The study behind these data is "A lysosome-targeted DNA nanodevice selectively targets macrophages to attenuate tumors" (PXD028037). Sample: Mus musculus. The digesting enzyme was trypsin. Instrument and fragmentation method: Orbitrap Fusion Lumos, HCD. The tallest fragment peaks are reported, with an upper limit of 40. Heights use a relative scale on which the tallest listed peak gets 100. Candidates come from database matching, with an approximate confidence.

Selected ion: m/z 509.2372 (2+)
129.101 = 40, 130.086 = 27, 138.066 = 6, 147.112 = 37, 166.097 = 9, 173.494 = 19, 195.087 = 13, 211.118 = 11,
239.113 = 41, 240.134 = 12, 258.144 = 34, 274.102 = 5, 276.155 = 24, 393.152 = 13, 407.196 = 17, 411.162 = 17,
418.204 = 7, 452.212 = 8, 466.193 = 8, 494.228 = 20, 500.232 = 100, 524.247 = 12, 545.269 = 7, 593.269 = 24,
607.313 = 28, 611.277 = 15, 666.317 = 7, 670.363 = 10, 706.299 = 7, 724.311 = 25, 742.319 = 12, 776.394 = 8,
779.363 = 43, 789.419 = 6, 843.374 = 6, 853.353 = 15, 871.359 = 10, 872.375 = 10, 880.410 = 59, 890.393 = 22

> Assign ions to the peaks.
147.11 → y1
276.16 → y2
407.20 → y3
494.23 → y4
607.31 → y5
779.36 → y7
880.41 → y8
239.11 → b2
411.16 → b4
524.25 → b5
611.28 → b6
742.32 → b7
871.36 → b8
129.10 → y1-H2O
130.09 → y1-NH3
258.14 → y2-H2O
393.15 → b4-H2O
593.27 → b6-H2O
724.31 → b7-H2O
853.35 → b8-H2O
211.12 → a2
500.23 → precursor-H2O++
274.10 → int. TGD

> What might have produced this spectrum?
#1 HTGDISMEK [0.99]